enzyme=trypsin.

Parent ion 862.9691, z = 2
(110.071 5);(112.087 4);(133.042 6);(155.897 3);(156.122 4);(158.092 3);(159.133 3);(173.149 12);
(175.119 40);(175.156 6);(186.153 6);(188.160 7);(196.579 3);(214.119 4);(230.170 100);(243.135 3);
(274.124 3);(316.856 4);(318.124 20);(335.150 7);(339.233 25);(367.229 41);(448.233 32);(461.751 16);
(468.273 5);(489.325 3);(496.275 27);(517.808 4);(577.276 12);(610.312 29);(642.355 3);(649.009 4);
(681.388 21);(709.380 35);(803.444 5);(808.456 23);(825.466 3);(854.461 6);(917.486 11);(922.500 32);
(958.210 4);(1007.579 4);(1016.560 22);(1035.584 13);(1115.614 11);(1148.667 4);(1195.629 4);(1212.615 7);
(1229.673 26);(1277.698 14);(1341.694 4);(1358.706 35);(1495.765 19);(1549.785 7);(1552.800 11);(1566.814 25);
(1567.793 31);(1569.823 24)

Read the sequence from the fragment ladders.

The uncharged mass of the precursor at m/z 862.9691 (2+) is 1723.924 Da.

Starting from water plus a proton (19.018), the y series reads from the C-terminus:
y1 175.119: +156.101 = R
y2 335.150: +160.031 = C(+57.02)
y3 448.233: +113.083 = L/I
y4 577.276: +129.043 = E
y6 803.444: +226.168 = a gap consistent with L/I + L/I
y7 917.486: +114.042 = N
y8 1016.560: +99.074 = V
y9 1115.614: +99.054 = V
y10 1229.673: +114.059 = N
y11 1358.706: +129.033 = E
What is left from the last y ion to MH+: 366.22 = H with the terminal +229.16

b ions read from the N-terminal end; the starting point is a proton (1.007):
b1 367.229: +366.222 = H with the terminal +229.16
b2 496.275: +129.046 = E
b3 610.312: +114.037 = N
b4 709.380: +99.068 = V
b5 808.456: +99.076 = V
b6 922.500: +114.044 = N
b7 1035.584: +113.084 = L/I
b8 1148.667: +113.083 = L/I
b9 1277.698: +129.031 = E
Gap from the last b ion to MH+ - H2O: 429.22 = an unread stretch

(+229.16)-HENVVNLIEIC(+57.02)R matches; calculated mass 1723.924 Da. The mass differences alone cannot distinguish L from I.

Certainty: 0.99
Explained peaks: immonium H 110.071, immonium R-17 112.087, immonium C(cam) 133.042, y1-17 158.092, y1 175.119, internal NV 214.119, intact tag 230.170, internal IE 243.135, internal IC(+57.02) 274.124, y2-17 318.124, y2 335.150, a1 339.233, b1 367.229, y3 448.233, b6^2 461.751, a2 468.273, b2 496.275, y4 577.276, b3 610.312, a4 681.388, b4 709.380, y6 803.444, b5 808.456, precursor-17^2 854.461, y7 917.486, b6 922.500, a7 1007.579, y8 1016.560, b7 1035.584, y9 1115.614, b8 1148.667, y10 1229.673, b9 1277.698, y11-17 1341.694, y11 1358.706